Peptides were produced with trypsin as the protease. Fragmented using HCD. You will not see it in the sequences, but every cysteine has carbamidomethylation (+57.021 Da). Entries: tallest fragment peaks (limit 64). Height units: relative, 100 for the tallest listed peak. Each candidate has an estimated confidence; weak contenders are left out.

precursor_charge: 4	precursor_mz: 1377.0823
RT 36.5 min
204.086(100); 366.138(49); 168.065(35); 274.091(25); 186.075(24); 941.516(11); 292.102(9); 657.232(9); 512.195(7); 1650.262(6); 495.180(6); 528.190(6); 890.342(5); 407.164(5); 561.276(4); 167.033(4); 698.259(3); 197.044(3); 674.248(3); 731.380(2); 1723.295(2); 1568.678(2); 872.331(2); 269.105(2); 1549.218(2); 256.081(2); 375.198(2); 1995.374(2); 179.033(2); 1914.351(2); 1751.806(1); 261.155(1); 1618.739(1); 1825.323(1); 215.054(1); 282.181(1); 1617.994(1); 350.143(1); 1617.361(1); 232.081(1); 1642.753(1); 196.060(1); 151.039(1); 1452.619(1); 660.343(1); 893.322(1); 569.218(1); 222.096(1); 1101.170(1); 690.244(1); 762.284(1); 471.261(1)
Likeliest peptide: MHYDQSQPPYYNVTAM[Oxidation]NVPIAVWNGGK, glycosylated (about 2409 Da of glycan, composition uncertain)
Confidence in the match: good, 90%
Neutral mass: 5504.300 Da
Fragment matches: 261.155 (y3 +GGK) | 375.198 (y4 +N) | 561.276 (y5 +W) | 660.343 (y6 +V) | 731.380 (y7 +A) | 941.516 (y9 +PI) | 471.261 (y9++) | 269.105 (b2 +MH) | 762.284 (b6) | 890.342 (b7 +Q) | 872.331 (b7-H2O) | 168.065 (ox HexNAc-2H2O) | 186.075 (ox HexNAc-H2O) | 204.086 (ox HexNAc) | 274.091 (ox NeuAc-H2O) | 292.102 (ox NeuAc) | 366.138 (ox HexHexNAc) | 512.195 (ox HexHexNAcFuc) | 528.190 (ox Hex2HexNAc) | 657.232 (ox HexHexNAcNeuAc) | 1650.262 (Y1++) | 1723.295 (Y1+Fuc++) | 1751.806 (Y2++) | 282.181 (internal PIA)